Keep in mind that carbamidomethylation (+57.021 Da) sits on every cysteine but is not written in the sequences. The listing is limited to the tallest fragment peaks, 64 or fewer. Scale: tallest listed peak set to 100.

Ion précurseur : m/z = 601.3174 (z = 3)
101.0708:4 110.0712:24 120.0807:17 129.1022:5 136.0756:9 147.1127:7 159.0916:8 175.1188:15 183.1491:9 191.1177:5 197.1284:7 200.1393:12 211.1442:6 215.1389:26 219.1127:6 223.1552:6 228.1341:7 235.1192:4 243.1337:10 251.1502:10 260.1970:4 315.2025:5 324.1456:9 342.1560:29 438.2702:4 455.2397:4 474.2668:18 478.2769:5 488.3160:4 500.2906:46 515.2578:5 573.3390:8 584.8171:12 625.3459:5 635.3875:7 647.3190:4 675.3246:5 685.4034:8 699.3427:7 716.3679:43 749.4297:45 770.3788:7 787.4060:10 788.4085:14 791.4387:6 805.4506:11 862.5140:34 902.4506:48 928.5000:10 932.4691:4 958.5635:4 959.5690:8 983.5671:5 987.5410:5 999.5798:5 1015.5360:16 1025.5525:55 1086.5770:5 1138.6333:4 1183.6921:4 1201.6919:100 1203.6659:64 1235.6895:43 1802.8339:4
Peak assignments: y1 +R (175.1188); y4 +AVE (474.2668); y6 +NQ (716.3679); y7 +A (787.4060); b2 +NI (228.1341); b4 +IH (478.2769); b5 +F (625.3459); b6 +Y (788.4085); b7 +N (902.4506); b8 +L (1015.5360); b9 +A (1086.5770); y6-NH3 (699.3427); y7-NH3 (770.3788); a2 (200.1393); a8 (987.5410); imm(Q) (101.0708); imm(H) (110.0712); imm(F) (120.0807); imm(Y) (136.0756)
Match: NIIHFYNLANQAVER
Conf.: 0.99
Calculated mass: 1800.9271 Da; Share of listed intensity explained: 29%; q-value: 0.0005; Order not shown by the fragments: N1-I2, I3-H4, N10-Q11, A12-E14

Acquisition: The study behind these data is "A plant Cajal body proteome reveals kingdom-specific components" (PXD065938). Sample source (organism): Nicotiana benthamiana. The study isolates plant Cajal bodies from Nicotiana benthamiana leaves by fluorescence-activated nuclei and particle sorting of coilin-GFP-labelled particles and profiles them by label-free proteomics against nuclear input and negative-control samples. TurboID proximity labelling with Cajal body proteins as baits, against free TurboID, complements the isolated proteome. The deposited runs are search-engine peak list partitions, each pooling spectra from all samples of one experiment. Experimental condition: material: leaf nuclear fractions and isolated Cajal bodies; extract: fluorescence-activated sorted nuclei and particles, crosslink reversed; method: label-free, Orbitrap Exploris 480, top20 HCD; pooled peak list. The proteins were cleaved with trypsin. The peak lists were processed by MaxQuant, which moves fragments of known charge to their 1+ m/z.